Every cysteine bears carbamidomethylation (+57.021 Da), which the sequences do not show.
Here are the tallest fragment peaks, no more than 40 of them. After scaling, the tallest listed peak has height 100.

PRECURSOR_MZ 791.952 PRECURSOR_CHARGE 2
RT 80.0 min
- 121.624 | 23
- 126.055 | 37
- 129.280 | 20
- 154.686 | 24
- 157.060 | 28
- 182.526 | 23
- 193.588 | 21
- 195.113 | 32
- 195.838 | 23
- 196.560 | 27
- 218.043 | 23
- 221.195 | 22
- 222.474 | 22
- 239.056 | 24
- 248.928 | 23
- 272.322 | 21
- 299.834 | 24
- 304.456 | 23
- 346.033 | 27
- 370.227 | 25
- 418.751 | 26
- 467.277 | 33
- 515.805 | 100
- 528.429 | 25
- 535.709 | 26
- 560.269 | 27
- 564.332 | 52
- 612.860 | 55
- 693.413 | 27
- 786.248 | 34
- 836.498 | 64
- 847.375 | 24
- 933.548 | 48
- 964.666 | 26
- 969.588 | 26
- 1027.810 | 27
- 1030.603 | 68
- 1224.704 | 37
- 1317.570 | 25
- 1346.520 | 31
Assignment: SSAIPPPPPPPSALVR (good)
Modifications: none
Formula: C73H119N19O20
Monoisotopic mass: 1581.8879 Da
Matched intensity: 43%
Bonds covered: 5 of 15
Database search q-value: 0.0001
Source protein: RNA binding motif protein 4.3 (LOC115589474, A0A671Y0U1)
Protein positions: 240-255
Protein's organism: Sparus aurata
Observed mass: 1581.889 Da
Marked peaks: 836.498 (y8) | 418.751 (y8^2) | 933.548 (y9) | 467.277 (y9^2) | 1030.603 (y10) | 515.805 (y10^2) | 564.332 (y11^2) | 1224.704 (y12) | 612.860 (y12^2) | 157.060 (b2-H2O) | 195.113 (PP internal)

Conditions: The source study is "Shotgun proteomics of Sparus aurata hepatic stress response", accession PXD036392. Material from Sparus aurata was analysed. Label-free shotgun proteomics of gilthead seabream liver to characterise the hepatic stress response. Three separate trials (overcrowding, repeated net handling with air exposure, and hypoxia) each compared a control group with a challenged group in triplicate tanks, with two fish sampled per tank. Conditions of this sample: material: liver; trial: net handling; time: 45 days. Protease: trypsin. The experiment used Q Exactive as its mass spectrometer.